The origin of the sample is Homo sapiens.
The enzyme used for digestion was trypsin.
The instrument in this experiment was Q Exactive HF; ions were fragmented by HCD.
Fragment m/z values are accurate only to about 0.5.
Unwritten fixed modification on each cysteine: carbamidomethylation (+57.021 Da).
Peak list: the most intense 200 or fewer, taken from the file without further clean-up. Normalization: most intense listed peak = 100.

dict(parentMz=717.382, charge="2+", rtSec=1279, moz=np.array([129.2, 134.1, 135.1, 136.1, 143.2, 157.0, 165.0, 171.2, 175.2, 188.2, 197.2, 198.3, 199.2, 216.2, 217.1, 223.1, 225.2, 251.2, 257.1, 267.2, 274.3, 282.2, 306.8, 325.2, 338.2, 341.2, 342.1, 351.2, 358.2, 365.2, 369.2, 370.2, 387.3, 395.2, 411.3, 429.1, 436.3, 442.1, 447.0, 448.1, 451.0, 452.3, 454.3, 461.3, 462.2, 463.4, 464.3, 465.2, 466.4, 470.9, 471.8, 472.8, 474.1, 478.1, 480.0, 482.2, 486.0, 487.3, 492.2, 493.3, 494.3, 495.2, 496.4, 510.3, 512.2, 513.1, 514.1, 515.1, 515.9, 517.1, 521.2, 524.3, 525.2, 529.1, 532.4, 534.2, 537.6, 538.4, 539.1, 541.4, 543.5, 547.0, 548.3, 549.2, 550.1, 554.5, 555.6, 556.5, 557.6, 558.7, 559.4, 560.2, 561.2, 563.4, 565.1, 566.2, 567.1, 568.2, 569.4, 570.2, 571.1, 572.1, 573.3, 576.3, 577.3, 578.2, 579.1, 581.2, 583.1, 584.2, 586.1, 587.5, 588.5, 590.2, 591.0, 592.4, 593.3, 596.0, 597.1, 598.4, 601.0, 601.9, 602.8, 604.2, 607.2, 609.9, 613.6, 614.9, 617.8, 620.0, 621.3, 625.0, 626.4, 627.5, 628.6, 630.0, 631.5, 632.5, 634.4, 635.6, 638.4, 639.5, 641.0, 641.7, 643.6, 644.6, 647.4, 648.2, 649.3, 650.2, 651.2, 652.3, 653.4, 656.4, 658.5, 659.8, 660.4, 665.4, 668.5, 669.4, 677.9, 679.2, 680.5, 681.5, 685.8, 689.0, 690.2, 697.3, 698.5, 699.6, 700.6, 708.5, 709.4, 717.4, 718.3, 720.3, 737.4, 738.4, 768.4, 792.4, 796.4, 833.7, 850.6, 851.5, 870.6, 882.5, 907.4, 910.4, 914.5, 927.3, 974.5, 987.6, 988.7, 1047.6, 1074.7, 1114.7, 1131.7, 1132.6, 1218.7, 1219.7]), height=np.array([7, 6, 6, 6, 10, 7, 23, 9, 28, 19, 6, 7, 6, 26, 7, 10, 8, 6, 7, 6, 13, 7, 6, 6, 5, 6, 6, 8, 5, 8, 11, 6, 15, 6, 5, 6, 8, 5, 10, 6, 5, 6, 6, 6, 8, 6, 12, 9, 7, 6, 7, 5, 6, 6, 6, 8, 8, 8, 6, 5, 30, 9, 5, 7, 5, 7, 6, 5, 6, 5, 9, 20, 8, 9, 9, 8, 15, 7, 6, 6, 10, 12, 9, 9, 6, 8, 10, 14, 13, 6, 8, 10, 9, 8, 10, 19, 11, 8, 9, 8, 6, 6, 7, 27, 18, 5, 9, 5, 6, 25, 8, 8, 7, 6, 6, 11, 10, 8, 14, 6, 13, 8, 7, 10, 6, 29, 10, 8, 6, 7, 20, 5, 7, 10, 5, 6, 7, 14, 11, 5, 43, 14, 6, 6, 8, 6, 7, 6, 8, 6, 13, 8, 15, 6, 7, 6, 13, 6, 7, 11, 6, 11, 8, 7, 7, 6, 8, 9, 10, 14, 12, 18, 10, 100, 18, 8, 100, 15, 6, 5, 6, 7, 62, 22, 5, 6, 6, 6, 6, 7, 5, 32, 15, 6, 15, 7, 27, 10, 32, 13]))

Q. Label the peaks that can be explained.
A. 175.2 is y_1 +R; 274.3 is y_2 +V; 387.3 is y_3 +L; 524.3 is y_4 +H; 638.4 is y_5 +N; 737.4 is y_6 +V; 850.6 is y_7 +I; 987.6 is y_8 +H; 494.3 is y_8^2; 1074.7 is y_9 +S; 1131.7 is y_10 +G; 1218.7 is y_11 +S; 609.9 is y_11^2; 660.4 is y_12^2 +T; 216.2 is b_2 +NT; 584.2 is b_6; 697.3 is b_7 +I; 796.4 is b_8 +V; 910.4 is b_9 +N; 566.2 is b_6-H2O; 188.2 is a_2; 708.5 is parent-H2O^2; 525.2 is y_4 M+1; 639.5 is y_5 M+1; 738.4 is y_6 M+1; 851.5 is y_7 M+1; 988.7 is y_8 M+1; 1132.6 is y_10 M+1; 1219.7 is y_11 M+1

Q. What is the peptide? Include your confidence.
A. {"NTSGSHIVNHLVR": "very strong"}

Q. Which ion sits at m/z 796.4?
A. At m/z 796.4 the ion is b_8, which denotes the first 8 residues (NTSGSHIV), charge 1+.

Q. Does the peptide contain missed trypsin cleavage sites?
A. No, none.

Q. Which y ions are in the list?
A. y1, y2, y3, y4, y5, y6, y7, y8, y9, y10, y11 and y12.

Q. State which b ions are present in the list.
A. b2, b6, b7, b8 and b9.